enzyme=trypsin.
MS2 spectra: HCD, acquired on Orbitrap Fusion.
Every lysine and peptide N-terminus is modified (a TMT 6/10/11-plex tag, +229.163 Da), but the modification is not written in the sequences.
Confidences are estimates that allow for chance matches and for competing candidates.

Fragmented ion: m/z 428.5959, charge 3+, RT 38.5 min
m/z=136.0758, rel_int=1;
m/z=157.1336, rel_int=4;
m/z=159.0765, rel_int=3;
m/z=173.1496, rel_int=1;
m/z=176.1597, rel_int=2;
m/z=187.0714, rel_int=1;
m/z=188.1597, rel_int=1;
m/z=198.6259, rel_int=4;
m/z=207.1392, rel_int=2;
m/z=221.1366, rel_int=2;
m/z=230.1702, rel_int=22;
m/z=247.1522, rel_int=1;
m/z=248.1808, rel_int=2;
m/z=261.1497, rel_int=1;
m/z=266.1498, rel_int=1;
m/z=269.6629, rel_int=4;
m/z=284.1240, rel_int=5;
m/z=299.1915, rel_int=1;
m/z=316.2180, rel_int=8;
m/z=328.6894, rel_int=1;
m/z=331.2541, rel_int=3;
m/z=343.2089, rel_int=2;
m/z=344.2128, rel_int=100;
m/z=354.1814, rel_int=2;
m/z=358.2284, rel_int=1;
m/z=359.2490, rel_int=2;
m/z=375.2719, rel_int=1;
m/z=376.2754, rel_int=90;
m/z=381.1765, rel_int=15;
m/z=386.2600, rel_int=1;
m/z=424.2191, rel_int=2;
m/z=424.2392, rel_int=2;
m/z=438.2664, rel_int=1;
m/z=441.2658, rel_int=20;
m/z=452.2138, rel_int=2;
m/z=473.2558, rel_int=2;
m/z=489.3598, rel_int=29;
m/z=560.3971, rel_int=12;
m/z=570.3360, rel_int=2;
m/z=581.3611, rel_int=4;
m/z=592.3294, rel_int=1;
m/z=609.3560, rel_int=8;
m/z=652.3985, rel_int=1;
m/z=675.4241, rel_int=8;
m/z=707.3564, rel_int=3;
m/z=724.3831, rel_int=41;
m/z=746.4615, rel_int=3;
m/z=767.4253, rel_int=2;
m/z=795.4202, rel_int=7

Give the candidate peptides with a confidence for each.
NPPADAIK [almost certain]

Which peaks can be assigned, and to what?
376.2754 (y1+), 489.3598 (y2+), 560.3971 (y3+), 675.4241 (y4+), 746.4615 (y5+), 344.2128 (b1+), 441.2658 (b2+), 609.3560 (b4+), 724.3831 (b5+), 795.4202 (b6+), 359.2490 (y1-NH3+), 424.2392 (b2-NH3+), 592.3294 (b4-NH3+), 707.3564 (b5-NH3+), 316.2180 (a1+), 581.3611 (a4+), 767.4253 (a6+), 159.0765 (internal AD-CO), 187.0714 (internal AD), 266.1498 (internal PPA), 284.1240 (internal PAD), 381.1765 (internal PPAD), 452.2138 (internal PPADA), 230.1702 (cleaved tag)

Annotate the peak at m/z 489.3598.
It is y2+ at m/z 489.3598: the last 2 residues (IK), charge 1+.

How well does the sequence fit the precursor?
Against the calculated m/z of 428.5956, the error is +0.6 ppm.

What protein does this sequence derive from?
LD27185p (GstO2, Q7K206), residues 155 to 162.

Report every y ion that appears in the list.
y1, y2, y3, y4 and y5.